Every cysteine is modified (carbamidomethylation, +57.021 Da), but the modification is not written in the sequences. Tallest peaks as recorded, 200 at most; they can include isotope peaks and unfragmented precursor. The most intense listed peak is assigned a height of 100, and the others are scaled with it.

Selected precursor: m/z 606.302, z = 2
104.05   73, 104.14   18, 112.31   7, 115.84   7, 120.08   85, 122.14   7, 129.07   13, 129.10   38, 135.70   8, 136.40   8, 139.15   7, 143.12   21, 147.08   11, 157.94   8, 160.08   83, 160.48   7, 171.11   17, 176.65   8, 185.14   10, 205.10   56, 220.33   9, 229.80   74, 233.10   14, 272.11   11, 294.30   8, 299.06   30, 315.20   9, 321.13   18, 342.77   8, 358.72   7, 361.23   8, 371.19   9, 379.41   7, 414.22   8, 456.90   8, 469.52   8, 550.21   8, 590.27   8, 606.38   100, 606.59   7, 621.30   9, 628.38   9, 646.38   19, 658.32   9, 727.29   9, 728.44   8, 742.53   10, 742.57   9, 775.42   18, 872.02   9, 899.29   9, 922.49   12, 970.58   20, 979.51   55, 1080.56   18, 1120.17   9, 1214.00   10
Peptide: MTGFELTEGVK
How sure: very high
Formula: C53H86N12O18S; Theoretical neutral mass: 1210.5904 Da; Protein: Desmoglein-1 (DSG1, Q02413); Location: 651-661; Protein's organism: Homo sapiens; Observed mass: 1210.589 Da; Residues whose order the peaks leave open: L6-K11
Ion assignments: 104.05: immonium M | 120.08: immonium F | 129.10: y_1-H2O | 205.10: a_2 | 233.10: b_2 | 272.11: b_3-H2O | 646.38: y_6 | 775.42: y_7 | 922.49: y_8 | 979.51: y_9 | 1080.56: y_10

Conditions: The material is from Mus musculus. Digestion was done with trypsin. Tandem mass spectra were obtained on Q Exactive HF. Where isotope peaks gave a fragment's charge, it was converted to its singly charged m/z.